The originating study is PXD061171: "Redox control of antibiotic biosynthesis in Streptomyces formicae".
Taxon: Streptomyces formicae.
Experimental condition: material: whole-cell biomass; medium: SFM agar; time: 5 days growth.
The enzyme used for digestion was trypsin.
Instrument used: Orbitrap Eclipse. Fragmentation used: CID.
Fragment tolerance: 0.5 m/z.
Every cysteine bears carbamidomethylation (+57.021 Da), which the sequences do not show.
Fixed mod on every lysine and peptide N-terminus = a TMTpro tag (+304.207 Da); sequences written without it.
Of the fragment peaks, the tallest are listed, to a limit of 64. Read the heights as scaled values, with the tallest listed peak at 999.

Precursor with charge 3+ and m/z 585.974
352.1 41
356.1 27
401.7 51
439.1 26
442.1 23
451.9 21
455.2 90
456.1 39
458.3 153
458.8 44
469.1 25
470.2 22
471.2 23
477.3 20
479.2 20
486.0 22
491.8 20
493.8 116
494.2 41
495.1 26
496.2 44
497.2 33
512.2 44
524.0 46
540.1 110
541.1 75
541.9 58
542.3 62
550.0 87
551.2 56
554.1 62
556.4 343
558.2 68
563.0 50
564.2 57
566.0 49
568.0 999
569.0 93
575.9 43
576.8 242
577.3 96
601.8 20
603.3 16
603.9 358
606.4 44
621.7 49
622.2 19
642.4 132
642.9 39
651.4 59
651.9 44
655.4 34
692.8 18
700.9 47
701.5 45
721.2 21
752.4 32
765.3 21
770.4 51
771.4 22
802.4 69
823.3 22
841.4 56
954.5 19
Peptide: DDAPVLADTVVEHA (good, 90%)
Formula: C70[13C]7H123N17[15N]2O27 | Monoisotopic mass: 1754.9011 Da | Bond coverage: 6 of 13 | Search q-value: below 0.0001 | Organism: Streptomyces formicae | Measured neutral mass: 1754.900 Da | Order not shown by the fragments: D1-V5, T9-V10, E12-A14
Annotated peaks: 356.1 -> y3; 455.2 -> y4; 458.3 -> b6 2+; 493.8 -> b7 2+; 642.4 -> b10-H2O 2+; 655.4 -> y6; 770.4 -> y7; 771.4 -> y7 iso1; 802.4 -> b5; 841.4 -> y8; 954.5 -> y9